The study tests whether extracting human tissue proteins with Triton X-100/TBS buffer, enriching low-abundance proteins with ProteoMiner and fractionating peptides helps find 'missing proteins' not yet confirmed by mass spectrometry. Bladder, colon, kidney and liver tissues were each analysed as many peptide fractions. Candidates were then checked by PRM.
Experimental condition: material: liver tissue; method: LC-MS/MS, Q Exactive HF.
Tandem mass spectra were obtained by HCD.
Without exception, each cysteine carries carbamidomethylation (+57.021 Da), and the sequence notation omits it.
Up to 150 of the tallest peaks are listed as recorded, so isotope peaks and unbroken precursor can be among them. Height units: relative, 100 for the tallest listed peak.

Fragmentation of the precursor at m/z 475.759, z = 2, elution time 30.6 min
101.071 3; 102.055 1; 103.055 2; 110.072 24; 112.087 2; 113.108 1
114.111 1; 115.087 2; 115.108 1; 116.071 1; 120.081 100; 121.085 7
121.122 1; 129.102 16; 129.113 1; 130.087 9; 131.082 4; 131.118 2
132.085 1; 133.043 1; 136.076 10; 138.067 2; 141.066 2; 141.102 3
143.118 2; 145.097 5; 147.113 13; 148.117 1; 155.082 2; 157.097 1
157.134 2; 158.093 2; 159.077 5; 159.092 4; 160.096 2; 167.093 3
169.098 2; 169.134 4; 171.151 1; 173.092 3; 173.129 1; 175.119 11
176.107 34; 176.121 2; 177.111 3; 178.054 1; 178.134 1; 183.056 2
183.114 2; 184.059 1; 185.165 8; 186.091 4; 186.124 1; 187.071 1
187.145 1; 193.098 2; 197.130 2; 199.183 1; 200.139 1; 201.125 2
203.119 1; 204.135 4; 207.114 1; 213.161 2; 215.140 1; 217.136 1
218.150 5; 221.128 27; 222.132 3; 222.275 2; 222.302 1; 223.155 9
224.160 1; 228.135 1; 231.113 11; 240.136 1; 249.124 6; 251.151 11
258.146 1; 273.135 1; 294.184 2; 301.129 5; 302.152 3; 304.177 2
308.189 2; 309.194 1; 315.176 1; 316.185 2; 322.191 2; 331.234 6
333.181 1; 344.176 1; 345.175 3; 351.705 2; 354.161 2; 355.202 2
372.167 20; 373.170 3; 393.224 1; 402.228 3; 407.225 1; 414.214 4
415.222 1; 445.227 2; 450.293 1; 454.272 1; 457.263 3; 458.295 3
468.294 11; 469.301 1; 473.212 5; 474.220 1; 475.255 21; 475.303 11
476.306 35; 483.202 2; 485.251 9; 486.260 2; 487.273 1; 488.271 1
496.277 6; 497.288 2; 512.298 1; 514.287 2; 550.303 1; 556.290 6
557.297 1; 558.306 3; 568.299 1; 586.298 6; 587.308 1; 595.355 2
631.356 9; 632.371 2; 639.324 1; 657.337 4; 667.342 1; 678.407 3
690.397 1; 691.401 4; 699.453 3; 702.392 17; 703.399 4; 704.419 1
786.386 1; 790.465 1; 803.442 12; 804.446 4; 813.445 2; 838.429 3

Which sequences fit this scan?
FTAYHLAK [99%]

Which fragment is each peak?
120.081 F immonium, 221.128 a2, 110.072 H immonium, 372.167 int(AYH), 702.392 y6, 129.102 y1-18, 147.113 y1, 803.442 y7, 251.151 int(HL), 231.113 b2-18, 468.294 y4, 136.076 Y immonium, 485.251 int(AYHL), 223.155 int(HL-28), 631.356 y5, 130.087 y1-17, 121.085 F immonium iso1, 331.234 y3, 249.124 b2, 145.097 int(TA-28), 473.212 int(TAYH), 218.150 y2, 301.129 int(YH), 703.399 y6 iso1, 804.446 y7 iso1, 414.214 int(YHL), 373.170 int(AYH) iso1, 173.092 int(TA), 402.228 y7^2, 302.152 b3-18, 222.132 a2 iso1, 201.125 y2-17, 316.185 y5^2, 486.260 int(AYHL) iso1, 351.705 y6^2, 155.082 int(TA-18), 474.220 int(TAYH) iso1, 224.160 int(HL-28) iso1, 200.139 y2-18, 786.386 b7-18, 469.301 y4 iso1, 393.224 y7-18^2, 273.135 int(YH-28), 148.117 y1 iso1

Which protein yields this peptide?
Peroxisomal sarcosine oxidase (PIPOX, Q9P0Z9), residues 21 to 28.

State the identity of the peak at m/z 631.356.
m/z 631.356: y5, the last 5 residues (YHLAK), charge 1+.

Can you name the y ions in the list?
y1, y2, y3, y4, y5, y6 and y7.

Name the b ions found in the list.
b2.